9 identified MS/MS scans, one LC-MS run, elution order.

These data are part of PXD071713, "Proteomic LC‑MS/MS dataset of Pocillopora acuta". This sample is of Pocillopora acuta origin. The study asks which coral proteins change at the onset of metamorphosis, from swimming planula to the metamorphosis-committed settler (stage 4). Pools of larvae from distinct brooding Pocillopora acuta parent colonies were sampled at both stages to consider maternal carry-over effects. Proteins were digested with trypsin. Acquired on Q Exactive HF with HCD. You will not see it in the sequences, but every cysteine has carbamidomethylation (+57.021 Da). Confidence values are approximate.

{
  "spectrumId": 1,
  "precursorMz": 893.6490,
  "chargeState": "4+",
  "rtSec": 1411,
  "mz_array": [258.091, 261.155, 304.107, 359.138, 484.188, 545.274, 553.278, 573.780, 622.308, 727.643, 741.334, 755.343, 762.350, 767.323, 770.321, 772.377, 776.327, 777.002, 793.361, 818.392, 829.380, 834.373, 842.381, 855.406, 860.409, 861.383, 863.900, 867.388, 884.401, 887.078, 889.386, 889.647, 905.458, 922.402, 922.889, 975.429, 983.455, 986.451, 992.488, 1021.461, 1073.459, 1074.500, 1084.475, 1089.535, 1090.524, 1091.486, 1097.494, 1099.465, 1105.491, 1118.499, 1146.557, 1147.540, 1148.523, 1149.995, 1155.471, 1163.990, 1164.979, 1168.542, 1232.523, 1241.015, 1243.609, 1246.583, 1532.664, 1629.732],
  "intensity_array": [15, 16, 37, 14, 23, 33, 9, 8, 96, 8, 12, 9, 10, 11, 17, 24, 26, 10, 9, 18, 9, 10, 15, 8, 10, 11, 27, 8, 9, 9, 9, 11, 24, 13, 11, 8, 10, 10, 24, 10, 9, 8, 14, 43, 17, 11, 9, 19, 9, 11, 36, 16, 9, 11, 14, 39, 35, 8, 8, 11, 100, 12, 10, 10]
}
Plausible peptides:
#1 CPTGSIRPPANDKECCPPCEPGPSSGNCLLNK picked at isotope +2 (90%)
Peak labels:
258.091	b2
261.155	y2
359.138	b3
484.188	internal-PPCE
545.274	y10²⁺
573.780	y11²⁺
622.308	y12²⁺
755.343	b7-NH3
772.377	b7
776.327	b20³⁺
842.381	b15²⁺
863.900	y16²⁺
905.458	y8
922.402	b16²⁺
992.488	y9
1089.535	y10
1099.465	b19²⁺
1146.557	y11
1155.471	b20-NH3²⁺
1163.990	b20²⁺
1232.523	b22-NH3²⁺
1241.015	b22²⁺
1243.609	y12
1629.732	y15

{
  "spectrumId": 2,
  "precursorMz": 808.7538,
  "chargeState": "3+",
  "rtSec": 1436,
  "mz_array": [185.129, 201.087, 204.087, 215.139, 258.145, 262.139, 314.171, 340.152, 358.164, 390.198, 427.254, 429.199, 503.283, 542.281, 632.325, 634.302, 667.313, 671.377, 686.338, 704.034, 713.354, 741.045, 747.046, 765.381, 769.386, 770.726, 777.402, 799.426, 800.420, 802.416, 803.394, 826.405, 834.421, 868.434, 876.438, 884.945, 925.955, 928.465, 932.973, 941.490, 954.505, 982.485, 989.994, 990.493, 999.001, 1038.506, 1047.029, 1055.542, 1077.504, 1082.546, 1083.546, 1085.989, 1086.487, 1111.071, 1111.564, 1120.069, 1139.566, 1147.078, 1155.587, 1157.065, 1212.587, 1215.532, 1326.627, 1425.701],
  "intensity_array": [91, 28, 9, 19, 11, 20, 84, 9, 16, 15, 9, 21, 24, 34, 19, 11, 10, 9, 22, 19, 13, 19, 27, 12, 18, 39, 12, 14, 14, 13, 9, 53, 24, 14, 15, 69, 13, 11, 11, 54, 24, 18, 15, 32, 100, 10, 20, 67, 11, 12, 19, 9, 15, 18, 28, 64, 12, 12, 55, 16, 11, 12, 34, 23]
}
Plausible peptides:
#1 IAELDITNKVNEEKGHELQDK picked at isotope +1 (99%)
Peak labels:
185.129	b2
201.087	internal-AE
215.139	internal-IT
258.145	internal-EK
262.139	y2
314.171	b3
340.152	internal-ELD-H2O
358.164	internal-ELD
390.198	y3
427.254	b4
429.199	internal-AELD
503.283	y4
542.281	b5
632.325	y5
704.034	y18³⁺
713.354	y12²⁺
747.046	y19³⁺
769.386	y6
770.726	y20³⁺
777.402	y13²⁺
799.426	b14²⁺
802.416	precursor-H2O³⁺
826.405	y7
834.421	y14²⁺
876.438	y15-NH3²⁺
884.945	y15²⁺
932.973	y16-NH3²⁺
941.490	y16²⁺
954.505	y8
989.994	y17-H2O²⁺
990.493	y17-NH3²⁺
999.001	y17²⁺
1047.029	y18-NH3²⁺
1055.542	y18²⁺
1083.546	y9
1111.071	y19-H2O²⁺
1111.564	y19-NH3²⁺
1120.069	y19²⁺
1147.078	y20-NH3²⁺
1155.587	y20²⁺
1212.587	y10
1326.627	y11
1425.701	y12

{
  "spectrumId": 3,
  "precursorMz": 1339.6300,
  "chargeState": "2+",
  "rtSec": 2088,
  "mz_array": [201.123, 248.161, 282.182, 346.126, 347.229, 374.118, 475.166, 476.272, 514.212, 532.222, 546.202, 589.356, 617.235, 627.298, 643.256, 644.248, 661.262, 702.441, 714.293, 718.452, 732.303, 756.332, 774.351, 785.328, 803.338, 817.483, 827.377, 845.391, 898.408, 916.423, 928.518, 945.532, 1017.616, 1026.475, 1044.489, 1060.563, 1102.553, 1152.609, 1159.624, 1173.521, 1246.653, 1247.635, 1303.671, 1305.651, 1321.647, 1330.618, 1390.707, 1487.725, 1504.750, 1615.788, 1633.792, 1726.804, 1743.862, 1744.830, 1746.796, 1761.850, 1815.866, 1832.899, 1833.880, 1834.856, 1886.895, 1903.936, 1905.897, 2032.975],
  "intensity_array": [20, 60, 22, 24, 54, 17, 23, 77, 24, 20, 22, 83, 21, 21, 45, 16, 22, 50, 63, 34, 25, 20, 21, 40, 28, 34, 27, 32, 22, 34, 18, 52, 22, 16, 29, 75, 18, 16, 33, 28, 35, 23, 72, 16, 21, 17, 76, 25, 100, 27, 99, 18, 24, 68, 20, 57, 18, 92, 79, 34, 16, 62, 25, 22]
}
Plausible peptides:
#1 ISVTDEEAAQENSGSVDQDILEVTK picked at isotope +1 (99%)
Peak labels:
201.123	b2
248.161	y2
282.182	b3-H2O
346.126	internal-TDE
347.229	y3
374.118	internal-DEE
475.166	internal-TDEE
476.272	y4
589.356	y5
627.298	b6-H2O
702.441	y6
756.332	b7-H2O
774.351	b7
827.377	b8-H2O
845.391	b8
898.408	b9-H2O
916.423	b9
945.532	y8
1026.475	b10-H2O
1044.489	b10
1060.563	y9
1159.624	y10
1173.521	b11
1246.653	y11
1303.671	y12
1330.618	precursor-NH3²⁺
1390.707	y13
1487.725	y14-NH3
1504.750	y14
1615.788	y15-H2O
1633.792	y15
1744.830	y16-NH3
1761.850	y16
1815.866	y17-NH3
1832.899	y17
1886.895	y18-NH3
1903.936	y18
2032.975	y19

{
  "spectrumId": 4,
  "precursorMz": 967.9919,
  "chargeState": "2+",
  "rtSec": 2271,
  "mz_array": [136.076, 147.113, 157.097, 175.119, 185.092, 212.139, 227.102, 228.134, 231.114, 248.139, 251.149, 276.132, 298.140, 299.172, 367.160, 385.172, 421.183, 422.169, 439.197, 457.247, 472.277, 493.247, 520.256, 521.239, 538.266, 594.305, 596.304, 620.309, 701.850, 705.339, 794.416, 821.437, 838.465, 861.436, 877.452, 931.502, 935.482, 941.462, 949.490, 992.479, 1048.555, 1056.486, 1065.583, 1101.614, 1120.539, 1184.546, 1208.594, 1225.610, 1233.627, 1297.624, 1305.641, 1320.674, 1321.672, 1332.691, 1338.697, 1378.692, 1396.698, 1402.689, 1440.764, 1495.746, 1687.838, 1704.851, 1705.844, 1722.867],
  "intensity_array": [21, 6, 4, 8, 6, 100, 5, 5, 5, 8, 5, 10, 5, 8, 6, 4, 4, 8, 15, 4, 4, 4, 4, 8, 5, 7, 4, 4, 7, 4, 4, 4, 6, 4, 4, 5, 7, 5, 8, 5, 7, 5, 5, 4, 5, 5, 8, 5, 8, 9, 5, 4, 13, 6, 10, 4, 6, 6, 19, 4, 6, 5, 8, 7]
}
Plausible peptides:
#1 QFYVVLQDM(+15.99)SLHFYK picked at isotope +1 (90%)
Peak labels:
136.076	Imm-Y
147.113	y1
248.139	a2
276.132	b2
421.183	b3-H2O
422.169	b3-NH3
439.197	b3
457.247	y3
520.256	b4-H2O
521.239	b4-NH3
538.266	b4
594.305	y4
620.309	b5-NH3
794.416	y6
861.436	b7-NH3
877.452	y7-CH4SO
935.482	precursor-CH4SO²⁺
941.462	y7
992.479	y8-CH4SO
1056.486	y8
1120.539	y9-CH4SO
1184.546	y9
1233.627	y10-CH4SO
1297.624	y10
1332.691	y11-CH4SO
1378.692	y11-H2O
1396.698	y11
1495.746	y12

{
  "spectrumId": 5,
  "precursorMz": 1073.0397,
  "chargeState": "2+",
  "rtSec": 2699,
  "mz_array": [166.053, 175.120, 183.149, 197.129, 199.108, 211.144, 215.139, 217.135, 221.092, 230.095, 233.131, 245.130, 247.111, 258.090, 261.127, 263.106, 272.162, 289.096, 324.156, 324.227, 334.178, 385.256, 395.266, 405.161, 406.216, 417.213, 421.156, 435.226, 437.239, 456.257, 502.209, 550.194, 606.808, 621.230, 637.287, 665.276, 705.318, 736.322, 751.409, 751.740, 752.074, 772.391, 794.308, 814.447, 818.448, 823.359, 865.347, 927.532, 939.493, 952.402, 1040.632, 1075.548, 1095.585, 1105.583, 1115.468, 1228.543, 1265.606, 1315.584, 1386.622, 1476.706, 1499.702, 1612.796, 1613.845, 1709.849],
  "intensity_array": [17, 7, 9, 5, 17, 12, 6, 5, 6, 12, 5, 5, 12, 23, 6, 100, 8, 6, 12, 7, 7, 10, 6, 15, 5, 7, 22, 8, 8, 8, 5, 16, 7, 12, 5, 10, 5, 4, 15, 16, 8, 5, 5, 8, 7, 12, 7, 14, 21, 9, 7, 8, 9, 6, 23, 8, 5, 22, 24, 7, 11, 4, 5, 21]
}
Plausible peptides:
#1 YGITPLLASIYESNTDCVK picked at isotope +1 (99%)
Peak labels:
221.092	b2
272.162	internal-GIT
324.227	internal-PLL
334.178	b3
395.266	internal-PLLA
406.216	y3
417.213	b4-H2O
435.226	b4
736.322	y6
823.359	y7
952.402	y8
1115.468	y9
1228.543	y10
1315.584	y11
1386.622	y12
1499.702	y13
1612.796	y14
1709.849	y15

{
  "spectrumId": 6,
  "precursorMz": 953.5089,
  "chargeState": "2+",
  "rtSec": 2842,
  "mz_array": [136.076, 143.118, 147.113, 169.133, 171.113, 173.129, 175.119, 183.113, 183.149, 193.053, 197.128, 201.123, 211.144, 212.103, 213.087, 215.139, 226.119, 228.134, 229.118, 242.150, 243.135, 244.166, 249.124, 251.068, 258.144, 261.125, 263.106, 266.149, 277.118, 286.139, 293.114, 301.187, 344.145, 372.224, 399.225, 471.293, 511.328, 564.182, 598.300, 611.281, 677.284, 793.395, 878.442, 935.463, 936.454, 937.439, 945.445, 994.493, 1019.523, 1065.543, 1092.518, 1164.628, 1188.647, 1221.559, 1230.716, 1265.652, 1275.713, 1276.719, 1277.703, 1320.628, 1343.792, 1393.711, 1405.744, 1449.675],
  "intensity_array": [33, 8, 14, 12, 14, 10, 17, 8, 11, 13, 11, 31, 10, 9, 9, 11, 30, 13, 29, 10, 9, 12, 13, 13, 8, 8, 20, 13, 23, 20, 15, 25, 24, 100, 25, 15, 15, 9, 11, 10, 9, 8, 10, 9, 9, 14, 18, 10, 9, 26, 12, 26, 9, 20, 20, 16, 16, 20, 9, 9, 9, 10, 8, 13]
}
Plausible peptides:
#1 IDLGLQTVANDFFVPQK picked at isotope +1 (99%)
Peak labels:
147.113	y1
201.123	a2
229.118	b2
258.144	y2-NH3
286.139	internal-DLG
372.224	y3
399.225	b4
471.293	y4
994.493	y8
1065.543	y9
1265.652	y11
1393.711	y12

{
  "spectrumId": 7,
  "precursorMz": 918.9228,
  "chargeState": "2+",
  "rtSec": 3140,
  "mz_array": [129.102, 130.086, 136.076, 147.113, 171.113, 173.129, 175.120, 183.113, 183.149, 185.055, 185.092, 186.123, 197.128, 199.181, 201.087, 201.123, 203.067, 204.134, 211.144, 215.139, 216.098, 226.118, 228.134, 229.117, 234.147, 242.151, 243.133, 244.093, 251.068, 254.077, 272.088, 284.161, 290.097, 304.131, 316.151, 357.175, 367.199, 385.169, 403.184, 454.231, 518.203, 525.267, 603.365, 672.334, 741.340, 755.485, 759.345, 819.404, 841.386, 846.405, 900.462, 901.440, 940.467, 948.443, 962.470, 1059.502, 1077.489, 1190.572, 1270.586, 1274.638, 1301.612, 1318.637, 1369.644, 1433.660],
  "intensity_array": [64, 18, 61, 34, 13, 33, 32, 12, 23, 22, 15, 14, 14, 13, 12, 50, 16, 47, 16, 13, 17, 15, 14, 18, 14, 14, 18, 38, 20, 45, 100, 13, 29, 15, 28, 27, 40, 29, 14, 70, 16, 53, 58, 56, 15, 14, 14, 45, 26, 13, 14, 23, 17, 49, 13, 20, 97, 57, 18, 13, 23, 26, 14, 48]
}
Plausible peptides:
#1 DSSLDQLEEFFASYGK picked at isotope +1 (99%)
Peak labels:
129.102	y1-H2O
130.086	y1-NH3
136.076	Imm-Y
147.113	y1
173.129	internal-SL-CO
183.113	internal-SL-H2O
185.055	b2-H2O
186.123	y2-H2O
201.123	internal-SL
203.067	b2
204.134	y2
215.139	internal-LE-CO
216.098	internal-DQ-CO
229.117	internal-LD
242.151	internal-QL
243.133	internal-LE
244.093	internal-DQ
272.088	b3-H2O
290.097	b3
316.151	internal-SLD
357.175	internal-LDQ
367.199	y3
385.169	b4-H2O
403.184	b4
454.231	y4
518.203	b5
525.267	y5
672.334	y6
741.340	b7-H2O
759.345	b7
819.404	y7
948.443	y8
1077.489	y9
1190.572	y10
1301.612	y11-NH3
1318.637	y11
1433.660	y12

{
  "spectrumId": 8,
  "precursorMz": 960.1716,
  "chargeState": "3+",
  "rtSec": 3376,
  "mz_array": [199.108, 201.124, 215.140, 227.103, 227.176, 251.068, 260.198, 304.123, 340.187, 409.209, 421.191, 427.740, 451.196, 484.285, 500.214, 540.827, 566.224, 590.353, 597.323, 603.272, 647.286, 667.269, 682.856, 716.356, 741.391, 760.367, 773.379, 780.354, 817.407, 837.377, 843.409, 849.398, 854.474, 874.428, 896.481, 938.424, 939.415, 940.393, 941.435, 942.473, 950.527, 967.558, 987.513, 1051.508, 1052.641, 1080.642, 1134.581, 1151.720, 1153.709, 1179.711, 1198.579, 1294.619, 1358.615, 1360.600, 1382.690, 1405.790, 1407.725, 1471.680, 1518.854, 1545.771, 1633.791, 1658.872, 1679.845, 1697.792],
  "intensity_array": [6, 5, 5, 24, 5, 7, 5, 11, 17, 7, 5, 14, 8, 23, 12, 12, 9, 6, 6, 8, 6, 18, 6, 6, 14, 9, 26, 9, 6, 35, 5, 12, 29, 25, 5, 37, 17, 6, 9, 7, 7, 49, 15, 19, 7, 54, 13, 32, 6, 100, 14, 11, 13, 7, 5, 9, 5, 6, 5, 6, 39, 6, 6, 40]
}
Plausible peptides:
#1 TRIPSGELLLVPELCFLTGLTDEM(+15.99)R picked at isotope +2 (99%)
Peak labels:
199.108	internal-PE-CO
215.140	internal-LT
227.103	internal-PE
227.176	internal-LL
340.187	internal-PEL
421.191	internal-LCF
427.740	b8²⁺
451.196	y3
484.285	b9²⁺
500.214	internal-PELC
540.827	b10²⁺
566.224	y4
590.353	b11²⁺
597.323	internal-PSGELL
603.272	y5-CH4SO
647.286	internal-PELCF
667.269	y5
716.356	y6-CH4SO
741.391	b7
760.367	internal-PELCFL
773.379	y7-CH4SO
780.354	y6
837.377	y7
849.398	y14²⁺
854.474	b8
874.428	y8-CH4SO
938.424	y8
950.527	b9-NH3
967.558	b9
987.513	y9-CH4SO
1051.508	y9
1052.641	a10
1080.642	b10
1134.581	y10-CH4SO
1151.720	a11
1179.711	b11
1198.579	y10
1294.619	y11-CH4SO
1358.615	y11
1405.790	b13
1471.680	y12
1633.791	y14-CH4SO
1697.792	y14

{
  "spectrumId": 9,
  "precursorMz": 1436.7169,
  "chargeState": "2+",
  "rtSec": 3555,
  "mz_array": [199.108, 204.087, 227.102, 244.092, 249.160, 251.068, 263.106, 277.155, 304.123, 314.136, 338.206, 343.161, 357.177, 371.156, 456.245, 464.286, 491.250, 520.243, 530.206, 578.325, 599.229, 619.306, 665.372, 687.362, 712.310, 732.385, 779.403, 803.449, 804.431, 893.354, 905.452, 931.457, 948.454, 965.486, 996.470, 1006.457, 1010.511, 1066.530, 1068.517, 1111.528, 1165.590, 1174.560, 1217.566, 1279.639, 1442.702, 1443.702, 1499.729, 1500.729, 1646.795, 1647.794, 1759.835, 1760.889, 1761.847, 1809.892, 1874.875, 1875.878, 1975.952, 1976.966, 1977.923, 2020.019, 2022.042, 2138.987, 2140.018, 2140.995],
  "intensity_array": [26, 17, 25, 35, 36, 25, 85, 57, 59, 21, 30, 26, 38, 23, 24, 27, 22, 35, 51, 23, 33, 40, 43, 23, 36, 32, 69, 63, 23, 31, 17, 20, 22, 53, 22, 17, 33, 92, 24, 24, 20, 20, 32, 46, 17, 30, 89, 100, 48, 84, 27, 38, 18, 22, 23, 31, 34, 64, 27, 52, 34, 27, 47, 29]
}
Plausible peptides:
#1 YLVDQLYTDLFGYNVTWNSNGFLK picked at isotope +2 (99%)
Peak labels:
249.160	a2
277.155	b2
343.161	internal-VDQ
357.177	internal-DQL
456.245	internal-LVDQ
464.286	y4
491.250	b4
520.243	internal-DQLY
578.325	y5
619.306	b5
732.385	b6
779.403	y7
948.454	y8-NH3
965.486	y8
1066.530	y9
1111.528	b9
1165.590	y10
1279.639	y11
1442.702	y12
1443.702	y12+i
1499.729	y13
1500.729	y13+i
1646.795	y14
1647.794	y14+i
1975.952	y17
1976.966	y17+i